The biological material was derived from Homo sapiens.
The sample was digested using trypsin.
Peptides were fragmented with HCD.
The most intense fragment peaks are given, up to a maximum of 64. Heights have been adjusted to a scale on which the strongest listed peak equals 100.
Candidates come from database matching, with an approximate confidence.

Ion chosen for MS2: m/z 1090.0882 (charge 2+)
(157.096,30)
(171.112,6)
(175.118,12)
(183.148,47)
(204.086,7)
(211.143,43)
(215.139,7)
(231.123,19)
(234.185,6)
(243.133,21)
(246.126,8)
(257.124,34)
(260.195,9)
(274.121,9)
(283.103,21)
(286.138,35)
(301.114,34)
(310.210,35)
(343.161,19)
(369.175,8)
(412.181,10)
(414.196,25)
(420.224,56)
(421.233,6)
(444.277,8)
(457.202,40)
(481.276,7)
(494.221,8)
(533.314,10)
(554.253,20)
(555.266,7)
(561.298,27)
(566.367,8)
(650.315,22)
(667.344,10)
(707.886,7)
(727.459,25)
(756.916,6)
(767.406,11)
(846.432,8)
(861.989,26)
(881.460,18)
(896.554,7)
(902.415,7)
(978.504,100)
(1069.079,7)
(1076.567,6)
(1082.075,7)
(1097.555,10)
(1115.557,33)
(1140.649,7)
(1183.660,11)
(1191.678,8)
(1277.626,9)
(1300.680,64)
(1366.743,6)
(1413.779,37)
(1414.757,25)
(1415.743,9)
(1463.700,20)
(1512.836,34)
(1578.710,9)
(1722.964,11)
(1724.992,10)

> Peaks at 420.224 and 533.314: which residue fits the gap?
The gap amounts to 113.090; the matching residue is leucine or isoleucine (L/I) at residue mass 113.084.

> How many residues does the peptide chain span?
Length: 19 residues.

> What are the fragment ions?
260.195: y2+ +LK
420.224: y3+ +C[+57.0215]
533.314: y4+ +I
767.406: y6+ +SF
881.460: y7+ +N
978.504: y8+ +P
1115.557: y9+ +H
1300.680: y11+ +GK
1413.779: y12+ +L
1512.836: y13+ +V
756.916: y13++
1722.964: y15+ +PI
861.989: y15++
157.096: b1+ +[+43.0058]-L
286.138: b2+ +E
343.161: b3+ +G
457.202: b4+ +N
554.253: b5+ +P
667.344: b6+ +I
1097.555: y9-H2O+
650.315: b6-NH3+
1183.660: b11-H2O+
171.112: int. LG
183.148: int. PI-CO
211.143: int. PI
246.126: int. IC[+57.0215]-CO
274.121: int. IC[+57.0215]
283.103: int. EGN-H2O
301.114: int. EGN
310.210: int. PIV

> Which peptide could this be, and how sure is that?
[+43.0058]-LEGNPIVLGKHPNSFIC[+57.0215]LK, 99%

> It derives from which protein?
Mimecan (OGN, P20774), residues 272 to 290.

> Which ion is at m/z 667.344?
At m/z 667.344 the ion is b6+, which denotes the first 6 residues (LEGNPI), charge 1+.